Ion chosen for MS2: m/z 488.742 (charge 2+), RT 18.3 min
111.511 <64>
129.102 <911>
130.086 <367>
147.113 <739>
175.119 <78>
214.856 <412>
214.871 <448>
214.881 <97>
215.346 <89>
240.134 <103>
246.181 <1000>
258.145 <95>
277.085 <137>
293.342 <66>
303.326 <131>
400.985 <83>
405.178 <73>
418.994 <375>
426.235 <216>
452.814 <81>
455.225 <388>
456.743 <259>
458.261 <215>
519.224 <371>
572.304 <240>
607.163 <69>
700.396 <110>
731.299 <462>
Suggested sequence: M(+15.99)EKNPDVK (prob. 99%)
Mods: oxidation on M1; Chemical formula: C40H69N11O15S; Explained intensity: 71%; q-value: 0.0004; Precursor neutral mass: 975.469 Da; Order taken from the database: M1-E2, P5-D6
Peak labels:
  129.102 y1-H2O
  130.086 y1-NH3
  147.113 y1
  240.134 int EK-H2O
  246.181 y2
  258.145 int EK
  277.085 b2
  405.178 b3
  455.225 b4-CH4SO
  456.743 prec-CH4SO²⁺
  458.261 y4
  519.224 b4
  572.304 y5
  700.396 y6
  731.299 b6

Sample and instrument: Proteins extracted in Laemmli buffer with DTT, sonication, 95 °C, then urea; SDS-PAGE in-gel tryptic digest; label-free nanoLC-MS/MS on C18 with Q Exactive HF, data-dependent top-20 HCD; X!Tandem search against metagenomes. Recorded for this sample: organism: microbial mat metagenome (Epsilon- and Gammaproteobacteria); material: filamentous microbial biofilm; setting: shallow-water marine gas vent, about 3 m depth; extract: total protein, Laemmli buffer and urea, in-gel trypsin digest; method: label-free nanoLC-MS/MS, C18, Q Exactive HF, data-dependent acquisition. Digestion: trypsin.